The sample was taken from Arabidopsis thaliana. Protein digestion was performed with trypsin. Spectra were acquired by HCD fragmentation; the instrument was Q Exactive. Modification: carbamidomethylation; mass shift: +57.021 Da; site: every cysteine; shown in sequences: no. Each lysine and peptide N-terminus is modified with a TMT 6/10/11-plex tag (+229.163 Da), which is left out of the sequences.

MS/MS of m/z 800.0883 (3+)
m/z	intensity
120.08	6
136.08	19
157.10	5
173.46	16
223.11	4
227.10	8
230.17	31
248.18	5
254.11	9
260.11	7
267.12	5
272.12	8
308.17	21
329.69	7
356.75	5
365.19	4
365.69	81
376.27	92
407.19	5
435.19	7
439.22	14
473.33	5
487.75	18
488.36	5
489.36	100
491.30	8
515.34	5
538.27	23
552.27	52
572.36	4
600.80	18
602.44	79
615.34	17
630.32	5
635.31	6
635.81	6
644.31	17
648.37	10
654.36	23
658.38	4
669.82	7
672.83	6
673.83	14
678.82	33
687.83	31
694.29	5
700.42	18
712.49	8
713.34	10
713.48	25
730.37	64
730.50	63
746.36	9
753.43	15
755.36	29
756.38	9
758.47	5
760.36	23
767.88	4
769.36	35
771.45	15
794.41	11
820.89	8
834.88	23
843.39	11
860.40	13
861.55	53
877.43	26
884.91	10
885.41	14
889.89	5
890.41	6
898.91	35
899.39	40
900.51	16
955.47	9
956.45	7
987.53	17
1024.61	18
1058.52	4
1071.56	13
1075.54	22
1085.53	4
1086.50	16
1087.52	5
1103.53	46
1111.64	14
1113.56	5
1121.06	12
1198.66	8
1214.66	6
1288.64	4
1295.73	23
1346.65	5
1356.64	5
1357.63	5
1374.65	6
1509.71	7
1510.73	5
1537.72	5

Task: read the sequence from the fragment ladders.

The 3+ precursor ion, m/z 800.0883, has neutral mass 2397.243 Da.

Stepping through the y ions from the C-terminus, beginning from water plus a proton (19.018):
y1 376.27: +357.25 = K(+229.16)
y2 489.36: +113.09 = L/I
y3 602.44: +113.08 = L/I
y4 730.50: +128.06 = Q
y5 861.55: +131.05 = M
y6 1024.61: +163.06 = Y
y7 1111.64: +87.03 = S
y8 1198.66: +87.02 = S
y9 1295.73: +97.07 = P
Between the last y ion and the whole peptide (MH+): 1102.52 = an unread stretch

The b series is read from the N-terminus and starts from a proton (1.007):
b ion 615.34: +614.33 = an unread stretch
b ion 730.37: +115.03 = D
b ion 877.43: +147.06 = F
b ion 1103.53: +226.10 = a gap, perhaps E + P
b ion 1374.65: +271.12 = a gap, perhaps D + R
b ion 1537.72: +163.07 = Y

Result: {614.33}DF{226.10}PSSYMQLLK, incomplete where a mass is shown. Read L as L or I.

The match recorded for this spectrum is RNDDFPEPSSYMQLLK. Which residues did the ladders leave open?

- [+229.1629]-RND: calculated 614.334, observed 614.33
- PE: calculated 226.095, observed 226.10
Total: 2397.240 Da calculated, 2397.243 Da from the precursor.

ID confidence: confident
Ion assignments: Imm-F (120.08); Imm-Y (136.08); internal PE (227.10); cleaved tag (230.17); internal PSS-H2O (254.11); internal MQ (260.11); internal PSS (272.12); b3^2+ (308.17); b4^2+ (365.69); y1 (376.27); internal PSSY (435.19); b5^2+ (439.22); b6^2+ (487.75); y2 (489.36); b7^2+ (552.27); b8^2+ (600.80); y3 (602.44); b3 (615.34); b9-H2O^2+ (635.31); b9-H2O^2+ 13C (635.81); b9^2+ (644.31); y9^2+ (648.37); b10-H2O^2+ (678.82); b10^2+ (687.83); internal PSSYMQ (694.29); y4-H2O (712.49); b4-NH3 (713.34); y4-NH3 (713.48); b4 (730.37); y4 (730.50); b11-H2O^2+ (760.36); b11^2+ (769.36); precursor-NH3^3+ (794.41); b12^2+ (834.88); b5-NH3 (860.40); y5 (861.55); b5 (877.43); b13-H2O^2+ (889.89); b13-NH3^2+ (890.41); b13^2+ (898.91); y6 (1024.61); a7 (1075.54); b7-H2O (1085.53); b7-NH3 (1086.50); b7 (1103.53); y7 (1111.64); y8 (1198.66); y9 (1295.73); a10 (1346.65); b10-H2O (1356.64); b10-NH3 (1357.63); b10 (1374.65); a11 (1509.71); b11 (1537.72)
Another precursor seems to contribute: VSVGQAQDGIGAVSFVYDK, charge 3, m/z 800.11; its peaks: y2 (491.30); b3 (515.34); b4 (572.36); y3 (654.36); b5 (700.42); y4 (753.43); b6 (771.45); y6 (987.53); b9 (1071.56); y9 (1214.66)